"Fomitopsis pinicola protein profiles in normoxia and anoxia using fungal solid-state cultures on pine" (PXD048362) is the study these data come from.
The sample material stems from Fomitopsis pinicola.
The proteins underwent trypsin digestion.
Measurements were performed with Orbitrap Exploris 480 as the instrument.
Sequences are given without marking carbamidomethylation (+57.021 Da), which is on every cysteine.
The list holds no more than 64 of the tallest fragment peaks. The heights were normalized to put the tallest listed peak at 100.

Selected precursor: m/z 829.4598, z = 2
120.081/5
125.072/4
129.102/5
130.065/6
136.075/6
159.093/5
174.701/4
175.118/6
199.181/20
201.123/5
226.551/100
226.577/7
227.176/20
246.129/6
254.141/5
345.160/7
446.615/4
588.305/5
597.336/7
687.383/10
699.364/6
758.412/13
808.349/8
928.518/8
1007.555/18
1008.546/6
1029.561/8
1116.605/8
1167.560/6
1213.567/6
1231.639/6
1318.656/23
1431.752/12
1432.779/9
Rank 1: LIISDSTGLAVAEAAAR - 99%
Mods: none; Theoretical neutral mass: 1656.9046 Da; Error: +0.2 ppm; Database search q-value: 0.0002; Protein: Acetyl-CoA synthetase-like protein (FOMPIDRAFT_1118223, S8FM56); Order not fixed by the main ion series: G8-L9, A12-A16
Assigned peaks: 175.118 = y1+; 199.181 = a2+; 227.176 = b2+; 588.305 = y6+; 687.383 = y7+; 758.412 = y8+; 928.518 = y10+; 1029.561 = y11+; 1116.605 = y12+; 1231.639 = y13+; 1318.656 = y14+; 1431.752 = y15+